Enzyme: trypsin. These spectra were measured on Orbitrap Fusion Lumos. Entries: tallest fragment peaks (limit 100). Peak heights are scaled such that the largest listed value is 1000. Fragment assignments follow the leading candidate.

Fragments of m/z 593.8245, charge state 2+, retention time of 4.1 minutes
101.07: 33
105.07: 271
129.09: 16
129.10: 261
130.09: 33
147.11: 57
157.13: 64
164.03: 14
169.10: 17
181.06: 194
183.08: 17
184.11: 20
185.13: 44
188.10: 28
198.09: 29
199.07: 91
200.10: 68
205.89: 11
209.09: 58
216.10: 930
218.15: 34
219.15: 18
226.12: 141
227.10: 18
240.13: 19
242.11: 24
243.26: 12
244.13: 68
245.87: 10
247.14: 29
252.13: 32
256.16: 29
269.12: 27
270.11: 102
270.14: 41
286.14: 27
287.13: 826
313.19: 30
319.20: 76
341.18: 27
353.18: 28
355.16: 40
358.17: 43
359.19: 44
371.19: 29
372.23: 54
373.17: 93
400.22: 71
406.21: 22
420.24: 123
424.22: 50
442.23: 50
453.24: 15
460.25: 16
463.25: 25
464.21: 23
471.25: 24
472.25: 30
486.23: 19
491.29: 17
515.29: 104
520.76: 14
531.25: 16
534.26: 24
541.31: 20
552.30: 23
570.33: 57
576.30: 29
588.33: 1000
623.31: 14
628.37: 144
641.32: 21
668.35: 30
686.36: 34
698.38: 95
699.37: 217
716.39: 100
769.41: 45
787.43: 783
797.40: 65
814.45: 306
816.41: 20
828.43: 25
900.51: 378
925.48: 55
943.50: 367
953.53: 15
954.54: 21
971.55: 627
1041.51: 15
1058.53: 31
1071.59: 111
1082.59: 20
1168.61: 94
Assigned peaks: 147.11: y1 +K | 218.15: y2 +A | 319.20: y3 +T | 420.24: y4 +T | 588.33: y6 +PA | 716.39: y7 +Q | 787.43: y8 +A | 900.51: y9 +I | 971.55: y10 +A | 216.10: b2 +SQ | 287.13: b3 +A | 400.22: b4 +I | 471.25: b5 +A | 129.10: y1-H2O | 130.09: y1-NH3 | 570.33: y6-H2O | 698.38: y7-H2O | 699.37: y7-NH3 | 1082.59: y11-NH3 | 541.31: y11-H2O++ | 198.09: b2-H2O | 199.07: b2-NH3 | 269.12: b3-H2O | 270.11: b3-NH3 | 453.24: b5-H2O | 188.10: a2 | 157.13: int. AI-CO | 169.10: int. PA | 185.13: int. AI | 200.10: int. QA | 226.12: int. QP | 252.13: int. PAT-H2O | 256.16: int. AIA | 270.14: int. PAT | 313.19: int. QAI | 371.19: int. PATT | 442.23: int. PATTA | 101.07: immonium Q
Candidate: SQAIAQPATTAK
Estimated confidence: 99%
Modifications: none | Mass error: -0.8 ppm | Measured neutral mass: 1185.634 Da | Order taken from the database: S1-Q2, P7-A8